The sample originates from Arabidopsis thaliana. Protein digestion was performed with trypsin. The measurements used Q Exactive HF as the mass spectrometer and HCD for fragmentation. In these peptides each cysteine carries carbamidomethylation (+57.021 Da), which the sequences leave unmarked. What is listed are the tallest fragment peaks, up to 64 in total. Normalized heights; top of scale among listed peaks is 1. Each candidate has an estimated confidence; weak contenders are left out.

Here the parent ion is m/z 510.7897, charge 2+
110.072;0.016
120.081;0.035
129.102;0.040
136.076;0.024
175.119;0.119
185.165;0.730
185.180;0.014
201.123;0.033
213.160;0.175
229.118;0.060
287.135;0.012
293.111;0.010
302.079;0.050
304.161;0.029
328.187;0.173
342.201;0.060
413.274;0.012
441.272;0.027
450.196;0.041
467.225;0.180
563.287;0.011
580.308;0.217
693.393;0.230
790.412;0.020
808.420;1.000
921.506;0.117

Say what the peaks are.
175.119	y(1)+
304.161	y(2)+
467.225	y(3)+
580.308	y(4)+
693.393	y(5)+
808.420	y(6)+
921.506	y(7)+
213.160	b(2)+
328.187	b(3)+
441.272	b(4)+
287.135	y(2)-NH3+
450.196	y(3)-NH3+
563.287	y(4)-NH3+
790.412	y(6)-H2O+
185.165	a(2)+
413.274	a(4)+
201.123	int ID-CO
229.118	int ID
293.111	int YE
342.201	int IDL
136.076	imm. Y

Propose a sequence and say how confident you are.
  VIDLLYER (very high, 99%)

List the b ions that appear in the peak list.
b2, b3 and b4.

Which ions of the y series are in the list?
y1, y2, y3, y4, y5, y6 and y7.

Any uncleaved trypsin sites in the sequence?
Missed cleavages: none.

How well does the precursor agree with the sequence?
Theory gives m/z 510.7898; the error is then -0.3 ppm.